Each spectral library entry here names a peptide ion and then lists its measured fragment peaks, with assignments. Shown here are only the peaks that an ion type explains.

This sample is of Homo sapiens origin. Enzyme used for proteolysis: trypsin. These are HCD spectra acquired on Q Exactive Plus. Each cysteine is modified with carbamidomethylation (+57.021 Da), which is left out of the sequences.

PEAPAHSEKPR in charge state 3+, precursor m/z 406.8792
141.10 23 int. AP-CO
169.10 11 int. AP
175.12 43 y1
199.11 63 a2
227.10 54 b2
240.13 21 int. APA
272.17 18 y2
298.14 24 b3
368.20 18 y6-H2O++
377.21 62 y6++
400.27 30 y3
400.88 10 prec-H2O+++
412.73 11 y7++
452.24 24 y8-H2O++
461.25 70 y8++
466.23 17 b5
496.77 23 y9++
529.31 18 y4
552.28 18 y10-H2O++
616.34 100 y5
753.40 32 y6
824.44 35 y7
921.49 24 y8
Match probability: 0.99

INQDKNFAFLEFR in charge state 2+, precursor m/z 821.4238
120.08 43 imm. F
175.12 73 y1
215.14 30 int. LE-CO
228.13 46 b2
243.11 27 int. NQ
243.13 47 int. LE
244.09 19 int. QD
322.19 85 y2
451.23 23 y3
564.32 28 y4
699.35 25 y11-NH3++
711.38 46 y5
764.88 28 y12++
782.42 68 y6
929.49 73 y7
1043.53 100 y8
1171.63 40 y9
1286.66 44 y10
Match probability: 0.99

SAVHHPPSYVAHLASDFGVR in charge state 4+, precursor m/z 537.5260
120.08 51 imm. F
131.08 88 a2
136.08 29 imm. Y
159.08 39 b2
175.12 35 y1
237.14 30 int. VH
247.13 13 int. HH-CO
275.13 37 int. HH
308.17 14 int. AVH
331.21 13 y3
374.19 23 int. VHH
395.20 25 b4
478.28 100 y4
488.74 15 b9++
501.26 13 y9++
504.27 24 a5
532.26 32 b5
544.28 14 int. PPSYV
573.79 16 b11++
615.31 24 int. PPSYVA
680.34 50 y6
751.37 93 y7
759.89 16 y14++
808.42 41 y15++
864.46 50 y8
1001.52 21 y9
1072.55 16 y10
1146.57 12 b11
Match probability: 0.99

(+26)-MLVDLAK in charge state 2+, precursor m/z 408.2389
129.10 50 y1-H2O
130.07 100 a1
130.09 35 y1-NH3
147.11 50 y1
157.13 6 int. LA-CO
158.06 20 b1
185.13 9 int. LA
200.14 11 y2-H2O
201.12 32 y2-NH3
218.15 29 y2
229.12 7 int. DL
243.15 47 a2
271.15 31 b2
328.19 21 int. LVD
331.23 21 y3
446.26 18 y4
485.24 18 b4
545.33 25 y5
Match probability: 0.90